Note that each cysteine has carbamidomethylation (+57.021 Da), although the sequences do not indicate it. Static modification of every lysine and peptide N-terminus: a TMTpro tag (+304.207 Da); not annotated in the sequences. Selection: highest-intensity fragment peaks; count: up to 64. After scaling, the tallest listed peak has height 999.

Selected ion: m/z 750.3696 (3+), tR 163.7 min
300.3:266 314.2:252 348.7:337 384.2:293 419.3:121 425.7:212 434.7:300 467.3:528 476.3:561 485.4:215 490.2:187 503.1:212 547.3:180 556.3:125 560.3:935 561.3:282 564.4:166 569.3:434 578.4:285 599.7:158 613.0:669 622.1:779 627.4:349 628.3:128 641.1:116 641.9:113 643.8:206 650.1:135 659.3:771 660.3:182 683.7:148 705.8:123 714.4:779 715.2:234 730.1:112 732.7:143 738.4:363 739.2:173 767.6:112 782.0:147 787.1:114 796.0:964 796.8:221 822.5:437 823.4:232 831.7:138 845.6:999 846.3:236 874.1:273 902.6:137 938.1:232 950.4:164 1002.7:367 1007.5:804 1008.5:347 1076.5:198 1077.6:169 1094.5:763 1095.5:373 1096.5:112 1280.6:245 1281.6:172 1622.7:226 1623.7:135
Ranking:
1) NAHS(-h2o)ATTWSGQYVGGAEAR (prob. 90%)
Formula: C91[13C]7H146N28[15N]2O31 | Mass error: -3.4 ppm | Cleavages seen: 17 of 18 | From protein: Streptavidin (P22629) | Protein positions: 109-127
Ions assigned: 845.6 b13^2, 796.0 b12^2, 560.3 y6, 1007.5 y10, 714.4 b11^2, 622.1 b9^2, 659.3 y7, 1094.5 y11, 613.0 b9-H2O^2, 822.5 y8, 1095.5 y11+i, 1002.7 b17^2, 627.4 b3, 1008.5 y10+i, 348.7 b4^2, 434.7 b6^2, 384.2 b5^2, 578.4 b8^2, 561.3 y6+i, 874.1 b14^2, 314.2 b3^2, 1280.6 y12, 823.4 y8+i, 938.1 b16^2, 1622.7 y16, 485.4 b7^2, 503.1 y5, 1076.5 y11-H2O, 490.2 b2, 660.3 y7+i, 1281.6 y12+i, 1077.6 y11-H2O+i, 950.4 y9, 902.6 b15^2, 1623.7 y16+i, 628.3 b3+i, 419.3 b1, 787.1 b12-H2O^2, 767.6 b5

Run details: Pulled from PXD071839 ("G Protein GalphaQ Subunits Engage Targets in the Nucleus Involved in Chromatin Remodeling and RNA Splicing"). The sample is from Homo sapiens. The sample: strain: HEK293A; material: cells; extract: streptavidin pulldown of biotinylated proteins; multiplexed conditions: Galphaq(Q209L)-TurboID, Galphaq(wild type)-TurboID, TurboID-CaaX control. For digestion, trypsin was used. These are CID spectra acquired on Orbitrap Fusion. Fragments were measured at unit resolution, so match them within 0.5 m/z.